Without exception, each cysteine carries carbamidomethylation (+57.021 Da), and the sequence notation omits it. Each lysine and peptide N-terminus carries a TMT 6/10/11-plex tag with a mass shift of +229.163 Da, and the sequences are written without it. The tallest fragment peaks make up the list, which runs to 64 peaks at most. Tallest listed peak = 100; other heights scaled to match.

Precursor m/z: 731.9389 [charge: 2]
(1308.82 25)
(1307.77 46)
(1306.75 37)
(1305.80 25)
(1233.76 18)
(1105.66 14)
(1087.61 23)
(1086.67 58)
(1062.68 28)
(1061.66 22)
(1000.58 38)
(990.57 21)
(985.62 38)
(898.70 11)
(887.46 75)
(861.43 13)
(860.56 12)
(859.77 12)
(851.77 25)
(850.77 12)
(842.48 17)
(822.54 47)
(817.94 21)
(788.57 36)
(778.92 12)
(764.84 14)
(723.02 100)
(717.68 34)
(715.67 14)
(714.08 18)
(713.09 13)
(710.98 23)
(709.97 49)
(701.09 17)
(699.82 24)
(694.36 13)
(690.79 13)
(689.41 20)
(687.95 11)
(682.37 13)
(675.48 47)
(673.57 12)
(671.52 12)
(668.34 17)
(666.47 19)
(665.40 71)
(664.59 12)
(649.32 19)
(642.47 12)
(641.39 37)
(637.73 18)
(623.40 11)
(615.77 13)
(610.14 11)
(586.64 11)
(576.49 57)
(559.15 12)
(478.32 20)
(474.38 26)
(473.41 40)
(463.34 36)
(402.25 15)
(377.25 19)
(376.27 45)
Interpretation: FTYFVLSK
Confidence: firm, 99%
Next best: -
Mods: only the fixed ones | Calculated monoisotopic mass: 1461.8637 Da | Precursor mass error: -0.3 ppm | Share of listed intensity explained: 41% | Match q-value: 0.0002 | Protein match: Transmembrane 7 superfamily member 3 (Tm7sf3, Q9CRG1) | Location: 35-42 | Protein's organism: Mus musculus
Marked peaks:
  376.27 y(1)
  377.25 b(1)
  463.34 y(2)
  478.32 b(2)
  576.49 y(3)
  623.40 b(3)-H2O
  641.39 b(3)
  642.47 b(3) iso1
  675.48 y(4)
  723.02 precursor-H2O++
  788.57 b(4)
  822.54 y(5)
  887.46 b(5)
  985.62 y(6)
  1000.58 b(6)
  1086.67 y(7)

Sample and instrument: This sample is of Mus musculus origin. Experimental condition: strain: NIH3T3; material: cell lysate; extract: biotinylated 20(S)-hydroxycholesterol probe pulldown; method: TMT6plex labelling, real-time search. Peptides were produced with trypsin as the protease. MS/MS fragmentation: CID. Fragments were measured at unit resolution, so match them within 0.5 m/z.